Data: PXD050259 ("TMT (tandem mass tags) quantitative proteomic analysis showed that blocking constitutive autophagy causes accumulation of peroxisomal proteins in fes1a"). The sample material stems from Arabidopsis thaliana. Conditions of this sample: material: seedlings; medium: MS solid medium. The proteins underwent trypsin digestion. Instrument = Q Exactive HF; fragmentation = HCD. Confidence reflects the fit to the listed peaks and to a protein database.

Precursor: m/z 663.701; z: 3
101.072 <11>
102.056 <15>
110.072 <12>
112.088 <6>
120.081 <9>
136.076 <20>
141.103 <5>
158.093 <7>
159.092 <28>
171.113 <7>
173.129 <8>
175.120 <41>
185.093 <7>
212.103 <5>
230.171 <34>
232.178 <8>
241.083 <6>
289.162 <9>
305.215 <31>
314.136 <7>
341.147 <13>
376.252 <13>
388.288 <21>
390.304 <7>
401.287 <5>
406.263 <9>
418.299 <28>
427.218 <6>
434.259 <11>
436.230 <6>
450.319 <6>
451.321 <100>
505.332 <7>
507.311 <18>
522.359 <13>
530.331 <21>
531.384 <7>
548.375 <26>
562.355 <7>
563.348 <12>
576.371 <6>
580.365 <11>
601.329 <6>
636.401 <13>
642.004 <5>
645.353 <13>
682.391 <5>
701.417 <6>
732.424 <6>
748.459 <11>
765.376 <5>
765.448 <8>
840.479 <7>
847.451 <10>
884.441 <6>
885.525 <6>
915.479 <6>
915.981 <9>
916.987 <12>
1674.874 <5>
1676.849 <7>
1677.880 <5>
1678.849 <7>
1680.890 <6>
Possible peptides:
1. [+304.2071]-EYAEK[+304.2071]DN[+0.9840]ELIR (probable)
Modifications: a TMTpro tag on the N-terminus, a TMTpro tag on K5 and deamidation on N7 | Elemental formula: C75[13C]14H143N17[15N]4O29 | Theoretical neutral mass: 1988.0712 Da | Measured neutral mass: 1988.081 Da | Residues whose order the peaks leave open: Y2-D6
Identified fragments:
- 102.056: imm. E
- 112.088: imm. R-NH3
- 136.076: imm. Y
- 158.093: y1-NH3
- 175.120: y1
- 305.215: whole tag
- 401.287: y3
- 406.263: a1
- 434.259: b1
- 530.331: y4
- 645.353: y5